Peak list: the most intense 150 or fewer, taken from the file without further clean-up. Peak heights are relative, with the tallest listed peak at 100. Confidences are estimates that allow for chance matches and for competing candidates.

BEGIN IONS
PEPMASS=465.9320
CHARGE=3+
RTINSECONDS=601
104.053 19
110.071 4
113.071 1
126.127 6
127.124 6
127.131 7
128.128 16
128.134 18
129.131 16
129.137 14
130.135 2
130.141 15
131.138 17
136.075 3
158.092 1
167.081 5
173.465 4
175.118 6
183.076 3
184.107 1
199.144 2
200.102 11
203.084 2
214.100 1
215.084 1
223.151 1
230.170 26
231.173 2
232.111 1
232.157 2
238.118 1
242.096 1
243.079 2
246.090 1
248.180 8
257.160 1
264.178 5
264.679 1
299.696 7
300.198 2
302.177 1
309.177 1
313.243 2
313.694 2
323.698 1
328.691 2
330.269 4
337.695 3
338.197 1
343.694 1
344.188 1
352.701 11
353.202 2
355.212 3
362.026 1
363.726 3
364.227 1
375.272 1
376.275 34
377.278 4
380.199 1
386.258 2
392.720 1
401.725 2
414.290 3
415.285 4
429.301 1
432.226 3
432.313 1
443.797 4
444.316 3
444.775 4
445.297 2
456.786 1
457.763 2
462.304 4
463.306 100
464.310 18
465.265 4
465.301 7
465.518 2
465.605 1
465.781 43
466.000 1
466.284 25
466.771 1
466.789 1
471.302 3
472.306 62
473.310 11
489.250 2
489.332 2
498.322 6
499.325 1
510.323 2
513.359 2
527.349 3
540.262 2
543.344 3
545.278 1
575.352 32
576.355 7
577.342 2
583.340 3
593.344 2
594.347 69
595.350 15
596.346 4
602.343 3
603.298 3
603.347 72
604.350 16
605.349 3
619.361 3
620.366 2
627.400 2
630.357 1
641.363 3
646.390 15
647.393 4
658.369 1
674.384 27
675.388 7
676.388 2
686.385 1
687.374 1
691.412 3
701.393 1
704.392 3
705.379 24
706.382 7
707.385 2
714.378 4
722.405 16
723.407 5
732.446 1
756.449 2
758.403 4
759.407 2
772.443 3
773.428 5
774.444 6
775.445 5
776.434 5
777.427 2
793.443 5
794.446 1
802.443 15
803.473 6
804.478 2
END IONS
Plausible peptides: {"K(tmt)GGMAQMSK(tmt)": "90%"}
PTMs: a TMT 6/10/11-plex tag on K1 and a TMT 6/10/11-plex tag on K9 | Molecular formula: C53[13C]8H108N14[15N]2O16S2 | Matched intensity: 74% | Protein match: Glucanase (CTHT_0031000, G0S477) | Location: 369-377 | Organism: Chaetomium thermophilum | Residues the ladder does not order: K1-G2
Identified fragments:
- 104.05: Imm-M
- 126.13: reporter ion
- 127.12: reporter ion
- 127.13: reporter ion
- 128.13: reporter ion
- 128.13: reporter ion
- 129.13: reporter ion
- 129.14: reporter ion
- 130.14: reporter ion
- 130.14: reporter ion
- 131.14: reporter ion
- 199.14: b2-H2O++
- 200.10: internal AQ
- 203.08: internal MA
- 223.15: y2-H2O++
- 230.17: whole tag
- 231.17: whole tag isotope
- 232.16: y2++
- 246.09: internal GGM
- 302.18: b4++
- 328.69: b5-H2O++
- 330.27: a1
- 337.70: b5++
- 338.20: b5++ isotope
- 352.70: y4-H2O++
- 353.20: y4-H2O++ isotope
- 376.28: y1
- 377.28: y1 isotope
- 392.72: b6-H2O++
- 401.73: b6++
- 415.29: b2
- 444.32: a3
- 445.30: y2-H2O
- 463.31: y2
- 464.31: y2 isotope
- 472.31: b3
- 473.31: b3 isotope
- 575.35: a4
- 576.36: a4 isotope
- 594.35: y3
- 595.35: y3 isotope
- 603.35: b4
- 604.35: b4 isotope
- 605.35: b4 2nd isotope
- 646.39: a5
- 647.39: a5 isotope
- 674.38: b5
- 675.39: b5 isotope
- 676.39: b5 2nd isotope
- 704.39: y4-H2O
- 705.38: y4-NH3
- 706.38: y4-NH3 isotope
- 707.39: y4-NH3 2nd isotope
- 722.41: y4
- 723.41: y4 isotope
- 774.44: a6
- 775.45: a6 isotope
- 793.44: y5
- 794.45: y5 isotope
- 802.44: b6

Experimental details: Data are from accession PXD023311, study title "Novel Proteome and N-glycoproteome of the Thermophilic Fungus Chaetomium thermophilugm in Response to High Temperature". Sample from Thermochaetoides thermophila. Sample details: strain: CGMCC 3.17990; material: mycelium; medium: CCM medium; time: 3 days growth; temperature: 30, 50 and 55 °C mixed in one TMT set; fraction: 16. Proteolysis was carried out with trypsin. Instrument: Q Exactive Plus (fragmentation by HCD).